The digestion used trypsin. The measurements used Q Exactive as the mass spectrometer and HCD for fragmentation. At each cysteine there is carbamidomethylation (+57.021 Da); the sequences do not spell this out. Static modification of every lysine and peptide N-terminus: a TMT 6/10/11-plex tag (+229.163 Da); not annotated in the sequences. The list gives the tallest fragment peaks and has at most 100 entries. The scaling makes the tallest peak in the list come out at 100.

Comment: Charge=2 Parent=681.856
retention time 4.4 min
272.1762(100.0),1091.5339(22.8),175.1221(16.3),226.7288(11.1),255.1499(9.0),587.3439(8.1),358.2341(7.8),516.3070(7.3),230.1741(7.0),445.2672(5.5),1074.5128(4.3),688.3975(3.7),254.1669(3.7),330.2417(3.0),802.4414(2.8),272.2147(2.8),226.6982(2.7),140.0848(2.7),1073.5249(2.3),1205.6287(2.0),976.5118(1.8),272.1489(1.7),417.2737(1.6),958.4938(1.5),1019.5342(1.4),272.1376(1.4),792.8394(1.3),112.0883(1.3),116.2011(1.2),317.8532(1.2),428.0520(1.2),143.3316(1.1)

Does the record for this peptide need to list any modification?
No.

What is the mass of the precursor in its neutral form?
1361.697 Da. Working: subtract the proton mass 1.00728 from the m/z, then multiply by 2.

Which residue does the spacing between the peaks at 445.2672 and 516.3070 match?
Taking the difference yields 71.0398, in agreement with alanine (A), residue mass 71.0371.

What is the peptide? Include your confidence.
QSAATNSSDPR (0.99)

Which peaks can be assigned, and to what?
112.0883: imm(R-17) | 175.1221: y1 | 230.1741: whole tag | 254.1669: y2-18 | 255.1499: y2-17 | 272.1376: y5-18^2+ | 272.1762: y2 | 330.2417: a1 | 358.2341: b1 | 417.2737: a2 | 445.2672: b2 | 516.3070: b3 | 587.3439: b4 | 688.3975: b5 | 802.4414: b6 | 958.4938: b8-18 | 976.5118: b8 | 1073.5249: b9-18 | 1074.5128: b9-17 | 1091.5339: b9

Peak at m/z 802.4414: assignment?
m/z 802.4414 is assigned as b6, that is, the first 6 residues (QSAATN), charge 1+.